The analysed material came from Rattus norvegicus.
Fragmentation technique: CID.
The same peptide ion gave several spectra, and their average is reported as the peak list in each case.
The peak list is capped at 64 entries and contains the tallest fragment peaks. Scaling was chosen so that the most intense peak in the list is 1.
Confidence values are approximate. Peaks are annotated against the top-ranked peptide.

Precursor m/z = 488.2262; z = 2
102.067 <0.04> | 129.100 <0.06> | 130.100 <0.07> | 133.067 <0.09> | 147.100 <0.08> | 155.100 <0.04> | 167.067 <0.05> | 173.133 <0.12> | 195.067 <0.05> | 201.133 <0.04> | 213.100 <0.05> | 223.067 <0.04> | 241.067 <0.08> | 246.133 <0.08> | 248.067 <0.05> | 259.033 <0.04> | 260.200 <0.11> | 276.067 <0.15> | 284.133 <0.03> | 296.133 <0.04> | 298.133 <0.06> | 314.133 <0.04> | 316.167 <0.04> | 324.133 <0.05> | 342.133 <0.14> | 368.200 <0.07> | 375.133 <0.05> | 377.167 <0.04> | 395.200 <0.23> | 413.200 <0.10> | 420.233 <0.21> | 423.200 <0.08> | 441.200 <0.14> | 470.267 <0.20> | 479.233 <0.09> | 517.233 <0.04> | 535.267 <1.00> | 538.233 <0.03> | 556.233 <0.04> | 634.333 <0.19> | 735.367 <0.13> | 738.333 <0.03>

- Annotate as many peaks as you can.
  m/z 260.20: y2
m/z 276.07: int DC[Carbamidomethyl]
m/z 314.13: a3
m/z 342.13: b3
m/z 368.20: y6^2+
m/z 375.13: int VDC[Carbamidomethyl]
m/z 420.23: y3
m/z 423.20: b4-H2O
m/z 441.20: b4
m/z 479.23: precursor-H2O^2+
m/z 535.27: y4
m/z 556.23: b5
m/z 634.33: y5
m/z 735.37: y6

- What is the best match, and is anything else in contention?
  Q[Gln->pyro-Glu]ETVDC[Carbamidomethyl]LK, probability 0.99

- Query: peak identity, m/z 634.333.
  What appears at m/z 634.333 is y5, namely the last 5 residues (VDCLK), charge 1+.

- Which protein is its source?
  Calcium/calmodulin-dependent protein kinase type II subunit alpha (Camk2a, P11275), residues 284 to 291 (other genes whose proteins hold it: 1).